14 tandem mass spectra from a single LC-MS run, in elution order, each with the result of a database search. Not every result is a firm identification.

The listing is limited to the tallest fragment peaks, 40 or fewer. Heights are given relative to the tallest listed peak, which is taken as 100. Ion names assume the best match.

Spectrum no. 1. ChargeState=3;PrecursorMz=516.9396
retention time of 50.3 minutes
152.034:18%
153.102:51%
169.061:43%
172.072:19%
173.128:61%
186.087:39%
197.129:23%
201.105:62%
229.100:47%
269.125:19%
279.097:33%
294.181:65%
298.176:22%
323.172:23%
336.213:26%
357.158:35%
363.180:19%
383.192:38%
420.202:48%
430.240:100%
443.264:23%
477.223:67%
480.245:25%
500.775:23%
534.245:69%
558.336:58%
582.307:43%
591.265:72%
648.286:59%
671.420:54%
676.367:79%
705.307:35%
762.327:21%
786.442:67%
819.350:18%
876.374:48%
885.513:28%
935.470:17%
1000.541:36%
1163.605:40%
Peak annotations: y4 = 430.240; y5 +K = 558.336; y6 +L = 671.420; y6++ = 336.213; y7 +D = 786.442; y8 +V = 885.513; y8++ = 443.264; y9 +D = 1000.541; y9++ = 500.775; y10 +Y = 1163.605; y10++ = 582.307; b2 +GQ = 186.087; b2-NH3 = 169.061; b3-H2O = 269.125
What it could be: {"GQTVYDVDLKASPR": "very high, 99%"}

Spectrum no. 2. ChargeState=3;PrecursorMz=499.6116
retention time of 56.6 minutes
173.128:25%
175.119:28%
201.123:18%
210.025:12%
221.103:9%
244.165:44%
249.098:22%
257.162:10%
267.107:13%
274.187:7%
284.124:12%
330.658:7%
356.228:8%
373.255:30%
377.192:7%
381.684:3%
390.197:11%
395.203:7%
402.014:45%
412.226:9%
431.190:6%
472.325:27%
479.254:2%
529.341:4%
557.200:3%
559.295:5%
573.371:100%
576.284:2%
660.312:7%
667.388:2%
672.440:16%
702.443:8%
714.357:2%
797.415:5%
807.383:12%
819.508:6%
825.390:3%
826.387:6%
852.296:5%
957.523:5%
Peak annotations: y1 +R = 175.119; y2 +V = 274.187; y3 +V = 373.255; y4 +V = 472.325; y5 +T = 573.371; y6 +V = 672.440; y7 +F = 819.508; b2 +EH = 267.107; b3 +K = 395.203; b7 = 825.390; y2-NH3 = 257.162; y3-NH3 = 356.228; b2-H2O = 249.098; b3-H2O = 377.192; b6-H2O = 660.312; b6-H2O++ = 330.658; b7-H2O = 807.383; internal-VT-CO = 173.128; internal-VT = 201.123; internal-PAD = 284.124; internal-PADF = 431.190
What it could be: {"EHKPADFVTVVVR": "very high, 99%"}

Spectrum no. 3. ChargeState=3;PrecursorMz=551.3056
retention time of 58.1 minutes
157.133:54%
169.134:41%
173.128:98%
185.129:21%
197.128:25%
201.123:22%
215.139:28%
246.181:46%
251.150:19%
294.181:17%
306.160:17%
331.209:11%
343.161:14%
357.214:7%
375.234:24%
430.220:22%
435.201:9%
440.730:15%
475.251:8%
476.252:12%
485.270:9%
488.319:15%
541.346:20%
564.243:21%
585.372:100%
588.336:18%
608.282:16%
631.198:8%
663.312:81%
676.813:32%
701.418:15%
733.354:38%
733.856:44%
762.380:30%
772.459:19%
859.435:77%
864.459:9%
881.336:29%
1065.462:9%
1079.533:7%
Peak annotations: y2 +VK = 246.181; y4 +ND = 475.251; y5 +L = 588.336; y6 +I = 701.418; y7 +A = 772.459; b2 +TV = 201.123; b8++ = 440.730; b9++ +A = 476.252; a2 = 173.128; internal-LND = 343.161; internal-KDI = 357.214
What it could be: {"TVKDIADHAILNDVK": "high, 90%"}

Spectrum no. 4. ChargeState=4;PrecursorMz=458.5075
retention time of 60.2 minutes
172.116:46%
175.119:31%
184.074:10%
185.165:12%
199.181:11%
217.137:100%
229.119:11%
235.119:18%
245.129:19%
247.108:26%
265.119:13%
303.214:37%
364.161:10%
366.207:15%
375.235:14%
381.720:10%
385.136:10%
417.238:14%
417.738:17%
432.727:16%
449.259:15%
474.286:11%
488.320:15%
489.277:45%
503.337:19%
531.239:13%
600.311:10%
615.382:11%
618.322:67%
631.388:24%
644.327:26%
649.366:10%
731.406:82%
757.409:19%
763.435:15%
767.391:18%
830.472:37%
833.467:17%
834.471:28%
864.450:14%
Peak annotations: y1 +R = 175.119; y2 +K = 303.214; y4 +GE = 489.277; y5 +E = 618.322; y6 +L = 731.406; y6++ = 366.207; y7 +V = 830.472; b2 +MI = 245.129; y5-H2O = 600.311; a2 = 217.137; internal-DI = 229.119
What it could be: {"MIIKEGTDIVLEGEKR": "high, 90%"}

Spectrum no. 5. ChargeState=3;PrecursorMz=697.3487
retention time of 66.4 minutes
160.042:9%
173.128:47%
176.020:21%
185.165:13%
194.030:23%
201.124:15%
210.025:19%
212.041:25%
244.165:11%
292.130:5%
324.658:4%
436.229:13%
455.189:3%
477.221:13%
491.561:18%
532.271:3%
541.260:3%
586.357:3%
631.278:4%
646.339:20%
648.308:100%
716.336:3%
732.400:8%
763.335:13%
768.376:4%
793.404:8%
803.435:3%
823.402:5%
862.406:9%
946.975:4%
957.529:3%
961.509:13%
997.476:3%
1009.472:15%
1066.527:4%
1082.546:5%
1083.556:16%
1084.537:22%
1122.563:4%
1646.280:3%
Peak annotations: y3 +NFR = 436.229; y5 +PD = 648.308; y5++ = 324.658; y6 +D = 763.335; y7 +V = 862.406; y8 +F = 1009.472; y9 +L = 1122.563; b2 +SL = 201.124; y5-NH3 = 631.278; a2 = 173.128; internal-SETH = 455.189
What it could be: {"SLSETHANKLFVDPDNFR": "high, 90%"}

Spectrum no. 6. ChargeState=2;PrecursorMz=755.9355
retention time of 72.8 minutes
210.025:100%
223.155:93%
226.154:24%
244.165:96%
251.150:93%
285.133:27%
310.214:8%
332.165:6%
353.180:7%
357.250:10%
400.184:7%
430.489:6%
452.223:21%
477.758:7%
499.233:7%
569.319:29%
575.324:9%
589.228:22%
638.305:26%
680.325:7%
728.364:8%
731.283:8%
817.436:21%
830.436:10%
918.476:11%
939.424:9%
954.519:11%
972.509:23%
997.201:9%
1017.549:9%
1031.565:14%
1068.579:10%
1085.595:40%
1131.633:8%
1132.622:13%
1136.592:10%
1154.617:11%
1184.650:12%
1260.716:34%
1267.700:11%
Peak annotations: y2 +PK = 244.165; y3 +L = 357.250; y10 = 1132.622; y11 +K = 1260.716; b2 +HL = 251.150; b8++ = 477.758; b10 +LS = 1154.617; b11 +L = 1267.700; y2-H2O = 226.154; a2 = 223.155
What it could be: {"HLKEGFLELSLPK": "high, 90%"}

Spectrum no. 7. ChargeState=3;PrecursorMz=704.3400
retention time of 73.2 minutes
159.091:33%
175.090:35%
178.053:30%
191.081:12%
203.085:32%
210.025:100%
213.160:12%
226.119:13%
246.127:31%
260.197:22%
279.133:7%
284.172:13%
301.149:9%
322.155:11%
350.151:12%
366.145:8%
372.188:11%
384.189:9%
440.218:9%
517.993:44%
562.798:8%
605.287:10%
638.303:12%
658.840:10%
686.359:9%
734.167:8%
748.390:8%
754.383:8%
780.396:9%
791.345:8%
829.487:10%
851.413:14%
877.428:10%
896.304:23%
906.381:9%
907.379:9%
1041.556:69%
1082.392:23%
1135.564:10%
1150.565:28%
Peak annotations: y2 +LK = 260.197; y7 = 829.487; y9 +PD = 1041.556; y11++ +KM(ox) = 658.840; y14++ +AGD = 780.396; b2 +AM = 203.085; b3 +Y = 366.145; y14-CH4SO++ = 748.390; b8-NH3 = 906.381; a2 = 175.090; internal-GDK = 301.149; internal-AGDK = 372.188; imm W = 159.091; b8-NH3 isotope = 907.379
What it could be: {"AMYWAGDKM(ox)PDQVNEVLK": "high, 90%"}

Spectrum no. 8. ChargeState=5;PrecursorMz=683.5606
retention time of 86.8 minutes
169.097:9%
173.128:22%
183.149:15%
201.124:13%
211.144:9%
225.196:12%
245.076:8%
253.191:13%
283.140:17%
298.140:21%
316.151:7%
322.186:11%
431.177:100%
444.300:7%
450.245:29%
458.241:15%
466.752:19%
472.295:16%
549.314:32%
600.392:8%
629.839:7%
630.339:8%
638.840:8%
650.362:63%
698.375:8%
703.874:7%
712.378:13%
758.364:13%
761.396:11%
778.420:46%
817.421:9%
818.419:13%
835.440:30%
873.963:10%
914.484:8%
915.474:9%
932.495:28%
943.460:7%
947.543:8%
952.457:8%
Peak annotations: y2 +FR = 322.186; y3 +Q = 450.245; y4 +V = 549.314; y5 +T = 650.362; y6 +Q = 778.420; y7 +G = 835.440; y8 +P = 932.495; y8++ = 466.752; b4 = 472.295; b5 +K = 600.392; b8 +PYS = 947.543; b11++ +PMT = 638.840; b12++ +F = 712.378; y6-NH3 = 761.396; y7-NH3 = 818.419; y8-H2O = 914.484; y8-NH3 = 915.474; y8-NH3++ = 458.241; b2-NH3 = 211.144; b11-H2O++ = 629.839; a4 = 444.300; internal-TV-CO = 173.128; internal-TV = 201.124; internal-PGQ = 283.140; b11-H2O++ isotope = 630.339
What it could be: {"KVMIKPYSPMTFVQTDKPIYNPGQTVQFR": "high, 90%"}

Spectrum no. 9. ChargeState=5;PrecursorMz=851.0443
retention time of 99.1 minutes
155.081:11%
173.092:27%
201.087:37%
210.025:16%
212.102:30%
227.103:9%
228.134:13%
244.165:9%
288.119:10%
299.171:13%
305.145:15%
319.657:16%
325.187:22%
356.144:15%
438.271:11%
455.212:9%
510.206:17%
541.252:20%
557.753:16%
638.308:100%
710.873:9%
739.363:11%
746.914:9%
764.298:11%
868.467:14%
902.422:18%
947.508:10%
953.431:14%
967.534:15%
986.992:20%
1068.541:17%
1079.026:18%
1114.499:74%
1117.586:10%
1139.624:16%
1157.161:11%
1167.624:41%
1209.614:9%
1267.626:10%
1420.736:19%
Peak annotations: y4 = 541.252; y5 +P = 638.308; y5++ = 319.657; y6 +T = 739.363; y7 +Y = 902.422; y9 +PD = 1114.499; y9++ = 557.753; y21++ = 1267.626; b2 +AE = 201.087; b9 = 1068.541; b10 +V = 1167.624; a2 = 173.092; a10 = 1139.624; internal-PN = 212.102; internal-PE = 227.103; internal-NI = 228.134; internal-PNI = 325.187; internal-PEE = 356.144; internal-PNII = 438.271; internal-PEEV = 455.212
What it could be: {"AEVELC(cam)RPLVPNIIIPIRIDEKNPEEVPDYTPPC(cam)HK": "high, 90%"}

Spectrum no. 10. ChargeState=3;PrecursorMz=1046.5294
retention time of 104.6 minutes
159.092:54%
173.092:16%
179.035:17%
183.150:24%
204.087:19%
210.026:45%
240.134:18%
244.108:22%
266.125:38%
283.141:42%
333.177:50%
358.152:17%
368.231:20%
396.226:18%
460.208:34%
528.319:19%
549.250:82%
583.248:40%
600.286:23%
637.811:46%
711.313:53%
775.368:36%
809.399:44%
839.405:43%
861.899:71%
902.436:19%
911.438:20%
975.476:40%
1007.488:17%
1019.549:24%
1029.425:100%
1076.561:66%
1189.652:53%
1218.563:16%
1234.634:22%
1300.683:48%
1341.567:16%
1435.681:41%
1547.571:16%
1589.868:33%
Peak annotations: y3 +KDA = 333.177; y5 +SE = 549.250; y7 +FI = 809.399; y9 +PI = 1019.549; y10 +G = 1076.561; y11 +L = 1189.652; b5 = 583.248; b6 +Q = 711.313; b7 +K = 839.405; b9 +PA = 1007.488; b11 +NI = 1234.634; b13++ +WE = 775.368; y5-H2O++ = 266.125; y12-NH3 = 1300.683; b16-NH3++ = 902.436; internal-PAN = 283.141; internal-PANI = 396.226; internal-SEKD = 460.208; imm W = 159.092
What it could be: {"DTTQHQKPANIWEGDVQLGPIFISEKDA": "high, 90%"}

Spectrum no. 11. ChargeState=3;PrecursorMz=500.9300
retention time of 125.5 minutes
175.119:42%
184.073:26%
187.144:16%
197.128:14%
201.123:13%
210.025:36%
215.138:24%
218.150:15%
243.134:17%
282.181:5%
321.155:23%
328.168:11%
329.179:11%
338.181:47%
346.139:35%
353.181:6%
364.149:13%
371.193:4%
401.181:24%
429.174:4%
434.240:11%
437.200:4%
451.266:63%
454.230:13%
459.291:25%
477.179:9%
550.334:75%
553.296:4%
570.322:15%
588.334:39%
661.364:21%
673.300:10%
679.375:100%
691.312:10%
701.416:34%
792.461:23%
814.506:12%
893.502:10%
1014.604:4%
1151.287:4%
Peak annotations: y1 +R = 175.119; y2 +Y = 338.181; y3 +L = 451.266; y4 +V = 550.334; y5 +E = 679.375; y6 +I = 792.461; y7 +T = 893.502; b3 +ESF = 364.149; y2-NH3 = 321.155; y3-NH3 = 434.240; y5-H2O = 661.364; b3-H2O = 346.139; b4-H2O = 477.179; b6-H2O = 691.312; internal-LT-CO = 187.144; internal-LT-H2O = 197.128; internal-LT = 215.138; internal-IE = 243.134
What it could be: {"ESFMLTIEVLYR": "very high, 99%"}

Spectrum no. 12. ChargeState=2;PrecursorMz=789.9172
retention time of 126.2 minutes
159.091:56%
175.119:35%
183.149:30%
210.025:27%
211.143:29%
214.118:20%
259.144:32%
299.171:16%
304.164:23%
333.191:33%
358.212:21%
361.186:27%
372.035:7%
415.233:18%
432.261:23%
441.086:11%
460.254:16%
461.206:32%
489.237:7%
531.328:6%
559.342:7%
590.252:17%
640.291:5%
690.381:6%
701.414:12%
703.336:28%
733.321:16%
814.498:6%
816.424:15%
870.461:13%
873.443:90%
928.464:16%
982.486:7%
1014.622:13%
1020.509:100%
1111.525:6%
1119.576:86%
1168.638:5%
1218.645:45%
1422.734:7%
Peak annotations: y1 +R = 175.119; y4 +GND = 461.206; y5 +E = 590.252; y6 +I = 703.336; y7 +L = 816.424; y8 +G = 873.443; y9 +F = 1020.509; y10 +V = 1119.576; y11 +V = 1218.645; y13 +GF = 1422.734; b3 +GVG = 214.118; b4 +F = 361.186; b5 +V = 460.254; a4 = 333.191; a5 = 432.261; internal-VGF = 304.164
What it could be: {"GVGFVVFGLIEGNDR": "very high, 99%"}

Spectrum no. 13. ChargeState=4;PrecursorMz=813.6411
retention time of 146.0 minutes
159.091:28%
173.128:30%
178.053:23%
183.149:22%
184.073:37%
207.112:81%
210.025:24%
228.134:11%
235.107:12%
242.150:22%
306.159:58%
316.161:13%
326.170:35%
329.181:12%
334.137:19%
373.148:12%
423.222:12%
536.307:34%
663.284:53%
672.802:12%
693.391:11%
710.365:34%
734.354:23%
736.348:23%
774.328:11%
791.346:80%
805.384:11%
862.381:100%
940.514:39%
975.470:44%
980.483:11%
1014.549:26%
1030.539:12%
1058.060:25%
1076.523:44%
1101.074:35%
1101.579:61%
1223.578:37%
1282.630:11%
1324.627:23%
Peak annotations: y2 +MR = 306.159; y5 +NQD = 663.284; y6 +Q = 791.346; y7 +A = 862.381; y8 +L = 975.470; y9 +T = 1076.523; y10 +F = 1223.578; y11 +T = 1324.627; b3 +AAV = 242.150; b4 +S = 329.181; y6-NH3 = 774.328
What it could be: {"AAVSDQLDNTYTTALLSYTFTLAQNQDMR": "high, 90%"}

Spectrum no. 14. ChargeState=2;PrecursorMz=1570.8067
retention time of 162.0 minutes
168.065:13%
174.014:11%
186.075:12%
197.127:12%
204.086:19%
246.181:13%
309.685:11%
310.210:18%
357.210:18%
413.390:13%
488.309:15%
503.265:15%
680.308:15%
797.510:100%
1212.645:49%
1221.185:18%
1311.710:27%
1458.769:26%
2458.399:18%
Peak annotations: y2 +VK = 246.181; y4 +IE = 488.309; y7 +PVL = 797.510; y11 = 1212.645; y12 +V = 1311.710; y13 +F = 1458.769; y3-H2O = 357.210; internal-PV = 197.127; internal-PVL = 310.210
What it could be: {"YGPAFGGFAGAAVNFALAFVGQDDPVLIEVK": "low, 60%"}

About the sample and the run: In terms of species, the sample is from Salmo salar. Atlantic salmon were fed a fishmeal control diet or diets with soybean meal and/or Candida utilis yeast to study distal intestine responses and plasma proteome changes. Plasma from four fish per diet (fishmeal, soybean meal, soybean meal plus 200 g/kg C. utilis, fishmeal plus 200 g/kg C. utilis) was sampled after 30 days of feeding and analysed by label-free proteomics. Recorded for this sample: material: blood plasma. Digestion was done with trypsin. The experiment used Q Exactive as its mass spectrometer.